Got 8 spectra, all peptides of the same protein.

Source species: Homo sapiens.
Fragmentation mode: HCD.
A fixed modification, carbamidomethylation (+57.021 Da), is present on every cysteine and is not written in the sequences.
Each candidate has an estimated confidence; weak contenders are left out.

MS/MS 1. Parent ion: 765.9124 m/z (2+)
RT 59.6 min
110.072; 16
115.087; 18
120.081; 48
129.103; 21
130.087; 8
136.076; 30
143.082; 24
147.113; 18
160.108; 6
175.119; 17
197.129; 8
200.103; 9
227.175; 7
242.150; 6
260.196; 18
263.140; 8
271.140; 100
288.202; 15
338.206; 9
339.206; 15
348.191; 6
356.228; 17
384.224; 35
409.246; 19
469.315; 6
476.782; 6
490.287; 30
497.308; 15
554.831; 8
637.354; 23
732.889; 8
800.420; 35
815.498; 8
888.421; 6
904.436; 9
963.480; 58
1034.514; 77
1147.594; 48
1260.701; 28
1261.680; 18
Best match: AAQLLAYYFTELK
Estimated confidence: 0.99
Peak annotations:
110.072; 16 "none"
115.087; 18 "a2"
120.081; 48 "immonium F"
129.103; 21 "y1-18"
130.087; 8 "y1-17"
136.076; 30 "immonium Y"
143.082; 24 "b2"
147.113; 18 "y1"
160.108; 6 "none"
175.119; 17 "none"
197.129; 8 "none"
200.103; 9 "internal AQ"
227.175; 7 "internal LL"
242.150; 6 "internal QL"
260.196; 18 "y2"
263.140; 8 "none"
271.140; 100 "b3"
288.202; 15 "none"
338.206; 9 "none"
339.206; 15 "none"
348.191; 6 "internal LAY"
356.228; 17 "a4"
384.224; 35 "b4"
409.246; 19 "none"
469.315; 6 "a5"
476.782; 6 "none"
490.287; 30 "y4"
497.308; 15 "b5"
554.831; 8 "none"
637.354; 23 "y5"
732.889; 8 "none"
800.420; 35 "y6"
815.498; 8 "none"
888.421; 6 "none"
904.436; 9 "none"
963.480; 58 "y7"
1034.514; 77 "y8"
1147.594; 48 "y9"
1260.701; 28 "y10"
1261.680; 18 "none"

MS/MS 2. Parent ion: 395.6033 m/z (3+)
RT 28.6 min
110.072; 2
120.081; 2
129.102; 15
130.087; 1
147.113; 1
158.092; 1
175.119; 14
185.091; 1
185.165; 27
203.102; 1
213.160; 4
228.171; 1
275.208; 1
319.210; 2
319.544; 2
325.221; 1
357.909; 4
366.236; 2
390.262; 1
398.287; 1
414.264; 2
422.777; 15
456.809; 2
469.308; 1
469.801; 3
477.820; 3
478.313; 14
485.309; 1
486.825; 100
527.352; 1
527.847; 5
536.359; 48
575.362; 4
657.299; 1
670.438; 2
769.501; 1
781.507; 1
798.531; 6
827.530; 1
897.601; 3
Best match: LVKIRSGKKR
Estimated confidence: 0.99
Peak annotations:
110.072; 2 "none"
120.081; 2 "none"
129.102; 15 "none"
130.087; 1 "none"
147.113; 1 "none"
158.092; 1 "y1-17"
175.119; 14 "y1"
185.091; 1 "none"
185.165; 27 "a2"
203.102; 1 "none"
213.160; 4 "b2"
228.171; 1 "internal VK"
275.208; 1 "none"
319.210; 2 "none"
319.544; 2 "none"
325.221; 1 "none"
357.909; 4 "y9^3"
366.236; 2 "y6^2"
390.262; 1 "none"
398.287; 1 "internal KIR"
414.264; 2 "y7-17^2"
422.777; 15 "y7^2"
456.809; 2 "none"
469.308; 1 "none"
469.801; 3 "none"
477.820; 3 "y8-18^2"
478.313; 14 "y8-17^2"
485.309; 1 "none"
486.825; 100 "y8^2"
527.352; 1 "y9-18^2"
527.847; 5 "y9-17^2"
536.359; 48 "y9^2"
575.362; 4 "y5"
657.299; 1 "none"
670.438; 2 "none"
769.501; 1 "none"
781.507; 1 "none"
798.531; 6 "none"
827.530; 1 "none"
897.601; 3 "none"

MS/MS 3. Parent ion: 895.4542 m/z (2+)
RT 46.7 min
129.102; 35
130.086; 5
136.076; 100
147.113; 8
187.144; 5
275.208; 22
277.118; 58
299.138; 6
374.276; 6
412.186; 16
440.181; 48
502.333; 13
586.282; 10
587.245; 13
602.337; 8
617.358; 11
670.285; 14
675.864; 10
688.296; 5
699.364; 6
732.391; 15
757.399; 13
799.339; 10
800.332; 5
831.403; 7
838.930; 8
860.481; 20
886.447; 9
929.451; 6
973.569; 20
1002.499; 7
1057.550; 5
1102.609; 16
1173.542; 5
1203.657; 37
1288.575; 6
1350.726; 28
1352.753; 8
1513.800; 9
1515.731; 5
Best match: [Acetyl]-AYYFTELKDDQVKK
Estimated confidence: 0.99
Peak annotations:
129.102; 35 "y1-18"
130.086; 5 "y1-17"
136.076; 100 "immonium Y"
147.113; 8 "y1"
187.144; 5 "none"
275.208; 22 "y2"
277.118; 58 "b2"
299.138; 6 "none"
374.276; 6 "y3"
412.186; 16 "a3"
440.181; 48 "b3"
502.333; 13 "y4"
586.282; 10 "none"
587.245; 13 "b4"
602.337; 8 "y10^2"
617.358; 11 "y5"
670.285; 14 "b5-18"
675.864; 10 "y11^2"
688.296; 5 "b5"
699.364; 6 "none"
732.391; 15 "y6"
757.399; 13 "y12^2"
799.339; 10 "none"
800.332; 5 "none"
831.403; 7 "none"
838.930; 8 "y13^2"
860.481; 20 "y7"
886.447; 9 "parent-18^2"
929.451; 6 "none"
973.569; 20 "y8"
1002.499; 7 "none"
1057.550; 5 "none"
1102.609; 16 "y9"
1173.542; 5 "b9"
1203.657; 37 "y10"
1288.575; 6 "b10"
1350.726; 28 "y11"
1352.753; 8 "none"
1513.800; 9 "y12"
1515.731; 5 "none"

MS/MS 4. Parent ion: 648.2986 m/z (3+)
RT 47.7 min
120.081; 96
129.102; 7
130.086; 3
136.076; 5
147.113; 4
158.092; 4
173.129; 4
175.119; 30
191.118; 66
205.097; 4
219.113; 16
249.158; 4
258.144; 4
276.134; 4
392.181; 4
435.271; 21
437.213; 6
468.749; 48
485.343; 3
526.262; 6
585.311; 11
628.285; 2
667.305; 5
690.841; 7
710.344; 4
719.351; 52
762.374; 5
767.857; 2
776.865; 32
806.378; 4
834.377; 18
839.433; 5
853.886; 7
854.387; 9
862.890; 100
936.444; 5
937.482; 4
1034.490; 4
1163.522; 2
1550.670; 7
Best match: AFGDDGSLEDIRTEFDR
Estimated confidence: 0.99
Peak annotations:
120.081; 96 "immonium F"
129.102; 7 "none"
130.086; 3 "none"
136.076; 5 "none"
147.113; 4 "none"
158.092; 4 "y1-17"
173.129; 4 "none"
175.119; 30 "y1"
191.118; 66 "a2"
205.097; 4 "internal FG"
219.113; 16 "b2"
249.158; 4 "none"
258.144; 4 "internal GSL"
276.134; 4 "b3"
392.181; 4 "none"
435.271; 21 "none"
437.213; 6 "y3"
468.749; 48 "y7^2"
485.343; 3 "none"
526.262; 6 "y8^2"
585.311; 11 "none"
628.285; 2 "none"
667.305; 5 "y5"
690.841; 7 "y11^2"
710.344; 4 "y12-18^2"
719.351; 52 "y12^2"
762.374; 5 "none"
767.857; 2 "y13-18^2"
776.865; 32 "y13^2"
806.378; 4 "y6-17"
834.377; 18 "y14^2"
839.433; 5 "none"
853.886; 7 "y15-18^2"
854.387; 9 "y15-18^2 13C"
862.890; 100 "y15^2"
936.444; 5 "none"
937.482; 4 "none"
1034.490; 4 "y8-17"
1163.522; 2 "y9-17"
1550.670; 7 "none"

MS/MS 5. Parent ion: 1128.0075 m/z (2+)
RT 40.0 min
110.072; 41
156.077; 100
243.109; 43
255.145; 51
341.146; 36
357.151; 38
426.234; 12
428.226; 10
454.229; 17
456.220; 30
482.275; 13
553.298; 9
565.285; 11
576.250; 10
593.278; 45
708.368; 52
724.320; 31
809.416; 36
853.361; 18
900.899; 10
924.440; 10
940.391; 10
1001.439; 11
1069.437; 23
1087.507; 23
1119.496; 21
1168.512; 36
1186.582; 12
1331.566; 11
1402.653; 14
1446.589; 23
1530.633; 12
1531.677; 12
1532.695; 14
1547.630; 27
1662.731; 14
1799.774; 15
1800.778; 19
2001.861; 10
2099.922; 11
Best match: NQNVHMESEVYDTPENIVH
Estimated confidence: 0.99
Peak annotations:
110.072; 41 "immonium H"
156.077; 100 "y1"
243.109; 43 "b2"
255.145; 51 "y2"
341.146; 36 "internal PEN"
357.151; 38 "b3"
426.234; 12 "none"
428.226; 10 "a4"
454.229; 17 "internal PENI"
456.220; 30 "b4"
482.275; 13 "y4"
553.298; 9 "internal PENIV"
565.285; 11 "a5"
576.250; 10 "b5-17"
593.278; 45 "b5"
708.368; 52 "y6"
724.320; 31 "b6"
809.416; 36 "y7"
853.361; 18 "b7"
900.899; 10 "none"
924.440; 10 "y8"
940.391; 10 "b8"
1001.439; 11 "none"
1069.437; 23 "b9"
1087.507; 23 "y9"
1119.496; 21 "parent-17^2"
1168.512; 36 "b10"
1186.582; 12 "y10"
1331.566; 11 "b11"
1402.653; 14 "y12"
1446.589; 23 "b12"
1530.633; 12 "b13-17"
1531.677; 12 "y13"
1532.695; 14 "none"
1547.630; 27 "b13"
1662.731; 14 "y14"
1799.774; 15 "y15"
1800.778; 19 "y15 13C"
2001.861; 10 "none"
2099.922; 11 "b18"

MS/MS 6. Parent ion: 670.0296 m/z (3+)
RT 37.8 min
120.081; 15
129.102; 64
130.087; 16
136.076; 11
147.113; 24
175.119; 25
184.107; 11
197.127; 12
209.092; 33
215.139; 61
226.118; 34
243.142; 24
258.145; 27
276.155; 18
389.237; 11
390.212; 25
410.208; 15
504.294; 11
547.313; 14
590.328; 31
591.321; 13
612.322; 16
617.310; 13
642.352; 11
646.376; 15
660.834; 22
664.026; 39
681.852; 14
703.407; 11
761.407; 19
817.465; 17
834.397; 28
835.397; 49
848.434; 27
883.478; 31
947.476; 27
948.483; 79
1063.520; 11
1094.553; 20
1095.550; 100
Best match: ELLTRGKFNTSDVSAIEK
Estimated confidence: 0.99
Peak annotations:
120.081; 15 "immonium F"
129.102; 64 "y1-18"
130.087; 16 "y1-17"
136.076; 11 "none"
147.113; 24 "y1"
175.119; 25 "none"
184.107; 11 "none"
197.127; 12 "none"
209.092; 33 "none"
215.139; 61 "a2"
226.118; 34 "none"
243.142; 24 "none"
258.145; 27 "y2-18"
276.155; 18 "y2"
389.237; 11 "y3"
390.212; 25 "internal KFN"
410.208; 15 "none"
504.294; 11 "none"
547.313; 14 "y5"
590.328; 31 "none"
591.321; 13 "none"
612.322; 16 "none"
617.310; 13 "none"
642.352; 11 "none"
646.376; 15 "y6"
660.834; 22 "y12-18^2"
664.026; 39 "parent-18^3"
681.852; 14 "b12^2"
703.407; 11 "none"
761.407; 19 "y7"
817.465; 17 "none"
834.397; 28 "none"
835.397; 49 "none"
848.434; 27 "y8"
883.478; 31 "y16^2"
947.476; 27 "none"
948.483; 79 "none"
1063.520; 11 "y10"
1094.553; 20 "none"
1095.550; 100 "none"

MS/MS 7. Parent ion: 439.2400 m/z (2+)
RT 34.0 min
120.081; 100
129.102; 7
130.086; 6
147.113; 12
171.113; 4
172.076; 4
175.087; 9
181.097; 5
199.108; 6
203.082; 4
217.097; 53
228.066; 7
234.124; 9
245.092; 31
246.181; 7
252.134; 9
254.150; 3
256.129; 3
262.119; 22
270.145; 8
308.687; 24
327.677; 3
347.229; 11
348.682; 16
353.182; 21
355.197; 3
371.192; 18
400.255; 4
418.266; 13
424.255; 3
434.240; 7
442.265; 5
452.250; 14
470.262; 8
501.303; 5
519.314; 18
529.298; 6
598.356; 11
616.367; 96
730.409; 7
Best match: FNPTATVK
Estimated confidence: 0.90
Peak annotations:
120.081; 100 "immonium F"
129.102; 7 "y1-18"
130.086; 6 "y1-17"
147.113; 12 "y1"
171.113; 4 "internal PT-28"
172.076; 4 "none"
175.087; 9 "none"
181.097; 5 "internal PT-18"
199.108; 6 "internal PT"
203.082; 4 "none"
217.097; 53 "none"
228.066; 7 "none"
234.124; 9 "a2"
245.092; 31 "b2-17"
246.181; 7 "y2"
252.134; 9 "internal PTA-18"
254.150; 3 "none"
256.129; 3 "none"
262.119; 22 "b2"
270.145; 8 "internal PTA"
308.687; 24 "y6^2"
327.677; 3 "none"
347.229; 11 "y3"
348.682; 16 "none"
353.182; 21 "none"
355.197; 3 "none"
371.192; 18 "internal PTAT"
400.255; 4 "y4-18"
418.266; 13 "y4"
424.255; 3 "none"
434.240; 7 "none"
442.265; 5 "none"
452.250; 14 "none"
470.262; 8 "internal PTATV"
501.303; 5 "y5-18"
519.314; 18 "y5"
529.298; 6 "none"
598.356; 11 "y6-18"
616.367; 96 "y6"
730.409; 7 "y7"

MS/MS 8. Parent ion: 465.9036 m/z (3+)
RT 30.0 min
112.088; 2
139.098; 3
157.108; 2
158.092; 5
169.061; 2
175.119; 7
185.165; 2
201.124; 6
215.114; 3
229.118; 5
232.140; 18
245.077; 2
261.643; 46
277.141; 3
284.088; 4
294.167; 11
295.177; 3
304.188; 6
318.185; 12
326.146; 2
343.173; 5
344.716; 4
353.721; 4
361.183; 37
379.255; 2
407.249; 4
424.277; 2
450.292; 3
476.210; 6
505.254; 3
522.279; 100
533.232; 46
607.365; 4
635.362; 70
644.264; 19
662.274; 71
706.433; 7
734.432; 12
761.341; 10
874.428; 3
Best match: RHIDLVEGDEGR
Estimated confidence: 0.99
Peak annotations:
112.088; 2 "immonium R-17"
139.098; 3 "none"
157.108; 2 "y1-18"
158.092; 5 "y1-17"
169.061; 2 "none"
175.119; 7 "y1"
185.165; 2 "none"
201.124; 6 "internal ID-28"
215.114; 3 "y2-17"
229.118; 5 "internal ID"
232.140; 18 "y2"
245.077; 2 "internal DE"
261.643; 46 "b4^2"
277.141; 3 "b2-17"
284.088; 4 "none"
294.167; 11 "b2"
295.177; 3 "none"
304.188; 6 "none"
318.185; 12 "b5^2"
326.146; 2 "none"
343.173; 5 "y3-18"
344.716; 4 "none"
353.721; 4 "none"
361.183; 37 "y3"
379.255; 2 "a3"
407.249; 4 "b3"
424.277; 2 "none"
450.292; 3 "none"
476.210; 6 "y4"
505.254; 3 "b4-17"
522.279; 100 "b4"
533.232; 46 "y5"
607.365; 4 "a5"
635.362; 70 "b5"
644.264; 19 "y6-18"
662.274; 71 "y6"
706.433; 7 "a6"
734.432; 12 "b6"
761.341; 10 "y7"
874.428; 3 "y8"

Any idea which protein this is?
Hexokinase-1 (HK1, P19367).

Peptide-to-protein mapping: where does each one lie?
AAQLLAYYFTELK (3-15), AYYFTELKDDQVKK (8-21), FNPTATVK (55-62), NQNVHMESEVYDTPENIVH (102-120), RHIDLVEGDEGR (243-254), AFGDDGSLEDIRTEFDR (263-279), ELLTRGKFNTSDVSAIEK (327-344), LVKIRSGKKR (542-551).

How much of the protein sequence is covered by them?
That is 103 of 917 residues, so 11%.